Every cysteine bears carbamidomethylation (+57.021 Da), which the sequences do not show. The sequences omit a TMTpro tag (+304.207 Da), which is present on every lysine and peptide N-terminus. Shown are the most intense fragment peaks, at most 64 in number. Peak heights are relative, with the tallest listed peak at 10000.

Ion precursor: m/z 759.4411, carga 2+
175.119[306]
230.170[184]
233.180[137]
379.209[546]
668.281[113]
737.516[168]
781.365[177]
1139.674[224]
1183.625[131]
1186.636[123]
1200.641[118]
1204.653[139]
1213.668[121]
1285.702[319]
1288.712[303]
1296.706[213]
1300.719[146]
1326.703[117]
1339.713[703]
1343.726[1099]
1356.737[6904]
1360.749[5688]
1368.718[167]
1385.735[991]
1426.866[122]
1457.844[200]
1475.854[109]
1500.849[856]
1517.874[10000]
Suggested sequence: KICEGFR
Confidence in the match: fairly high, 90%
Monoisotopic mass: 1516.8681 Da
Cleavages seen: 4 of 6
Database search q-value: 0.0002
Taxon: Rattus norvegicus
Precursor neutral mass: 1516.868 Da
Matched peaks: y1 = 175.119; y3 = 379.209; y5 = 668.281; b1 = 737.516; y6 = 781.365; b4 = 1139.674; parent = 1517.874

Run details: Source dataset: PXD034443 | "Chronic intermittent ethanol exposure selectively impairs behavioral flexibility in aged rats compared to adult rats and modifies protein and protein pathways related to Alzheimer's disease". Taxonomy: Rattus norvegicus. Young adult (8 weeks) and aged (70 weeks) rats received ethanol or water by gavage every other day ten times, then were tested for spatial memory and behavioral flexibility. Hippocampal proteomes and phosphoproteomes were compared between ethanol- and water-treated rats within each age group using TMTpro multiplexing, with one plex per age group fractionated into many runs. enzyme=trypsin. Instrument for these spectra: Q Exactive HF.